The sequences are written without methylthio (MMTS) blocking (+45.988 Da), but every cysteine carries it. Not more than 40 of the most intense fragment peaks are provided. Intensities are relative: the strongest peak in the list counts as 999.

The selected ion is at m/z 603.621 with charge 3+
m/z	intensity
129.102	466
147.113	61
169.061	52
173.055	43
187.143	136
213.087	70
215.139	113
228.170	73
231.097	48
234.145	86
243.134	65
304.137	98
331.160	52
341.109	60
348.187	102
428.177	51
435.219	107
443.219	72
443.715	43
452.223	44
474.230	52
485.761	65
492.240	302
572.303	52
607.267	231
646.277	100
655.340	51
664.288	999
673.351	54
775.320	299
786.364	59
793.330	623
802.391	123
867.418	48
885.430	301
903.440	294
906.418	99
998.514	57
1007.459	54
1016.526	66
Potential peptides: {"VKESQTETIEGN(+0.98)GSNSK": "99%"}
PTMs: deamidation on N12
Observed mass: 1807.841 Da
Assignments:
147.113,y1
234.145,y2
348.187,y3
435.219,y4
492.240,y5
607.267,y6
304.137,y6++
664.288,y7
793.330,y8
906.418,y9
1007.459,y10
228.170,b2
572.303,b5
673.351,b6
802.391,b7
903.440,b8
452.223,b8++
1016.526,b9
129.102,y1-H2O
331.160,y3-NH3
474.230,y5-H2O
646.277,y7-H2O
775.320,y8-H2O
655.340,b6-H2O
885.430,b8-H2O
443.219,b8-H2O++
443.715,b8-NH3++
998.514,b9-H2O
173.055,int(GN(+0.98))
187.143,int(TI-CO)
213.087,int(TE-H2O)
215.139,int(TI)
231.097,int(TE)
243.134,int(IE)

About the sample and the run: organism=Marchantia polymorpha. Enzyme: trypsin. Spectra from Orbitrap Exploris 480, fragmentation method HCD.